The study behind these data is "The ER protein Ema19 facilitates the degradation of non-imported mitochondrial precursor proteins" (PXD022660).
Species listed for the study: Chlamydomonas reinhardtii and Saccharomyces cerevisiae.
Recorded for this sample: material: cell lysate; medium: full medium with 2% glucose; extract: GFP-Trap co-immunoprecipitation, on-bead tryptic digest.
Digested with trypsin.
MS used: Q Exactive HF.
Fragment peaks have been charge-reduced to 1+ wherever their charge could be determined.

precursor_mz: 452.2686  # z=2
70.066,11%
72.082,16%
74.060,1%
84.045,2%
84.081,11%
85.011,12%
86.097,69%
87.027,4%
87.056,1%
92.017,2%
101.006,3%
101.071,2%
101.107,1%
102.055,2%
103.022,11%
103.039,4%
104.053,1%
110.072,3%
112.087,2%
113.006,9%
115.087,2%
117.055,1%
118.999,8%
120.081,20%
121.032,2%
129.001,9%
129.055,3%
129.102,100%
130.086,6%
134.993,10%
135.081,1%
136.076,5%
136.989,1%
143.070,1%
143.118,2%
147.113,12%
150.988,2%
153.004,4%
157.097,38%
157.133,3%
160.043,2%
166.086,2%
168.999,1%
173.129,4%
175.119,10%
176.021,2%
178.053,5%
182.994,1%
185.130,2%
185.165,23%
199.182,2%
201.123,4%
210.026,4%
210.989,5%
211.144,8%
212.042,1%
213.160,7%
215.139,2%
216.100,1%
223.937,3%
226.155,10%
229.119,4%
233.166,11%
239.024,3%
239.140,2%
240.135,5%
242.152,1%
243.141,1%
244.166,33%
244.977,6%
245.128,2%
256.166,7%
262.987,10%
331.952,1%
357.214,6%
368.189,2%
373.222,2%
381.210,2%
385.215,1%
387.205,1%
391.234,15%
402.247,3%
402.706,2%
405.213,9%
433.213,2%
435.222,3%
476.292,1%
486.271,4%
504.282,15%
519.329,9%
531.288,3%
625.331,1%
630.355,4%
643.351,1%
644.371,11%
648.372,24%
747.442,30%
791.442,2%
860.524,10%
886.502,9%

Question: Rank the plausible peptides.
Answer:
1. [+43.0058]-IVEKFPK [very likely]

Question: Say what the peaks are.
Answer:
imm(P) 70.066
imm(V) 72.082
imm(E-H2O) 84.045
imm(K-NH3) 84.081
imm(L/I) 86.097
imm(K) 101.107
imm(E) 102.055
imm(F) 120.081
a1 129.102
y1-NH3 130.086
y1 147.113
b1 157.097
int. VE-CO 201.123
y2-H2O 226.155
int. VE 229.119
y2 244.166
int. FP 245.128
b2 256.166
a3 357.214
y3-H2O 373.222
int. EKF-H2O 387.205
y3 391.234
int. EKF 405.213
int. VEKF 504.282
y4 519.329
b5-NH3 643.351
y5 648.372
y6 747.442